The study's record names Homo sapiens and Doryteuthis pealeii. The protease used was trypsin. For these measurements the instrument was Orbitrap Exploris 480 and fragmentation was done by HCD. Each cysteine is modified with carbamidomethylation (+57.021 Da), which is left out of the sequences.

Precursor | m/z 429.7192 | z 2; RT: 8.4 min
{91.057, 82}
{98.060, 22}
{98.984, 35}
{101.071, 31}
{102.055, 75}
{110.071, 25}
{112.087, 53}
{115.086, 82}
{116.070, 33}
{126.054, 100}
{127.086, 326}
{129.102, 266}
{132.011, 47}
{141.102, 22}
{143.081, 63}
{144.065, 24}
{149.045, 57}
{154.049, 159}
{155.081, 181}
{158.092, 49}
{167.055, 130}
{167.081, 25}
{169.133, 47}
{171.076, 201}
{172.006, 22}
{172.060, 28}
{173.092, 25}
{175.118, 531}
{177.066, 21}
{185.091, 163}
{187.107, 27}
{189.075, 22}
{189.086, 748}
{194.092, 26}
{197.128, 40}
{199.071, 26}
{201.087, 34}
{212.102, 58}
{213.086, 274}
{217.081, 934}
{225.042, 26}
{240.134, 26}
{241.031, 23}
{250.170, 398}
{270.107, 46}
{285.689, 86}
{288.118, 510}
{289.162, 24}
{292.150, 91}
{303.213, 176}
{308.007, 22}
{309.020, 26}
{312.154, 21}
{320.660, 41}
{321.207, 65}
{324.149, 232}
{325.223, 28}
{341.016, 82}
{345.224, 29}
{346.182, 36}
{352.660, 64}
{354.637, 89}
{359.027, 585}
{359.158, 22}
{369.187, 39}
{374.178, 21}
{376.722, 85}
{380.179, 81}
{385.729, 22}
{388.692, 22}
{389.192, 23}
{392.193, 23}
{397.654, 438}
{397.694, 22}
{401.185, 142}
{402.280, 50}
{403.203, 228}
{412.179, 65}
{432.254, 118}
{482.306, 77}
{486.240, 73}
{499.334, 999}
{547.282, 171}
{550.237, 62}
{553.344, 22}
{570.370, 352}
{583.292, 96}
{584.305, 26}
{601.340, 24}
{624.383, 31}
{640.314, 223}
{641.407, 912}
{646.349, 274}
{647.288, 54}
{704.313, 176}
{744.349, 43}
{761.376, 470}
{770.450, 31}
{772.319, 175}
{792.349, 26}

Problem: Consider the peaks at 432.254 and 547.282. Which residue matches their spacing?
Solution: A difference of 115.028 is observed; it matches aspartate (D), residue mass 115.027.

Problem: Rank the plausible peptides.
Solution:
1. PDVDEKR - 99%

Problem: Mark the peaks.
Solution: E immonium 102.055 | R-NH3 immonium 112.087 | y1-NH3 158.092 | y1 175.118 | a2 185.091 | b2 213.086 | y2 303.213 | b3 312.154 | y3 432.254 | y4 547.282 | y5 646.349 | y6-NH3 744.349 | y6 761.376

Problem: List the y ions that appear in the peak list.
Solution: y1, y2, y3, y4, y5 and y6.

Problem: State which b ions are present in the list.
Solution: b2 and b3.

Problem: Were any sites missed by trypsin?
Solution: 1 left uncut: after K6.